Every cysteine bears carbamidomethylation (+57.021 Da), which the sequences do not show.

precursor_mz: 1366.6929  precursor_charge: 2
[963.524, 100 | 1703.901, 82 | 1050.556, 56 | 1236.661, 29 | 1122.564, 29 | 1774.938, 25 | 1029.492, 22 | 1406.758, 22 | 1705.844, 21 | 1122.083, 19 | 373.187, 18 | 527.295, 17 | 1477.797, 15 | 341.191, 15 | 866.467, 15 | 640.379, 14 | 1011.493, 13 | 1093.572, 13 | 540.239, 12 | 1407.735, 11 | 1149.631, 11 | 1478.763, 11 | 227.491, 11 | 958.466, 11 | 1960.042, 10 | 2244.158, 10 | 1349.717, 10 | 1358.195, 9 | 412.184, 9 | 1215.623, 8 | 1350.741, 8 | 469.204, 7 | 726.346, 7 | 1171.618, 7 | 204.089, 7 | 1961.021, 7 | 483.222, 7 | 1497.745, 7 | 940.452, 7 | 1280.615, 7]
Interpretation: FGVSVGPEGQAPEAGLSVSPPELSVGHK
Confidence: confident, 99%
Other candidates: n/a
Elemental formula: C121H190N32O40 | Mass error: -3.8 ppm | Share of listed intensity explained: 77% | Cleavages seen: 17 of 27 | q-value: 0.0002 | Protein match: AHNAK nucleoprotein (AHNAK, A0A3Q1NE82) | Protein positions: 312-339 | Taxon: Bos taurus | Precursor neutral mass: 2731.371 Da
Labelled peaks: 341.191 -> y_3, 373.187 -> b_4-18, 412.184 -> int PEGQ, 483.222 -> int PEGQA, 527.295 -> y_5, 640.379 -> y_6, 866.467 -> y_8, 940.452 -> b_10-18, 958.466 -> b_10, 963.524 -> y_9, 1011.493 -> b_11-18, 1029.492 -> b_11, 1050.556 -> y_10, 1093.572 -> y_22^2, 1122.083 -> y_23^2, 1149.631 -> y_11, 1171.618 -> y_24^2, 1236.661 -> y_12, 1349.717 -> y_13, 1358.195 -> parent-17^2, 1406.758 -> y_14, 1477.797 -> y_15, 1703.901 -> y_17, 1774.938 -> y_18, 1960.042 -> y_20

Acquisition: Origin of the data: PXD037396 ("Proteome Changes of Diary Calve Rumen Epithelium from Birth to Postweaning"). Material from Bos taurus was analysed. Conditions of this sample: strain: Holstein; material: rumen epithelium. The protease used was trypsin. Spectra were acquired by HCD fragmentation; the instrument was Q Exactive HF.